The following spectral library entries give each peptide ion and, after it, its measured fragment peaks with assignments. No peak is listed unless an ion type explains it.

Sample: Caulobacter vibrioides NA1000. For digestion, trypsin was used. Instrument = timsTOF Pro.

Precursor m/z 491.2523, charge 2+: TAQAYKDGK
283.138 5 b3-H2O+
301.148 15 b3+
319.161 20 y3+
372.191 4 b4+
440.725 5 y8++
447.253 17 y4+
478.225 7 AYKD internal
518.224 5 b5-NH3+
610.317 34 y5+
663.344 11 b6+
681.354 100 y6+
760.363 7 b7-H2O+
778.375 11 b7+
791.393 88 y7-H2O+
792.379 17 y7-NH3+
809.417 57 y7+
835.389 4 b8+
880.446 24 y8+
981.499 73 p+
Match confidence: very high

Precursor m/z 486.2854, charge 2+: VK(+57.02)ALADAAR
317.192 9 y3+
436.750 10 y8++
469.314 9 b4+
503.258 20 y5+
616.338 33 y6+
655.373 4 b6+
669.363 3 y7-H2O+
687.376 100 y7+
872.485 8 y8+
Match confidence: high

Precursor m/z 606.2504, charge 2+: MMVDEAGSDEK
276.152 21 y2+
344.147 7 b3-H2O+
362.157 22 b3+
588.255 13 y6-H2O+
717.301 6 y7-H2O+
735.323 9 y7+
850.342 83 y8+
936.343 8 b9+
949.404 100 y9+
1080.454 29 y10+
Match confidence: very high

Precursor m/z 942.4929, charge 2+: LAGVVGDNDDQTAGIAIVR
242.147 2 b3+
274.186 4 y2+
313.225 4 a4+
327.201 2 AGVV internal
341.221 7 b4+
387.277 2 y3+
440.286 5 b5+
458.311 10 y4+
571.398 1 y5+
612.336 4 b7+
628.414 5 y6+
699.458 2 y7+
722.858 1 y14++
800.502 1 y8+
876.950 1 y18-H2O++
1043.583 4 y10+
1272.634 1 y12+
1426.709 1 b15+
1543.769 7 y15+
1699.856 8 y17+
1883.983 100 p+
Match confidence: very high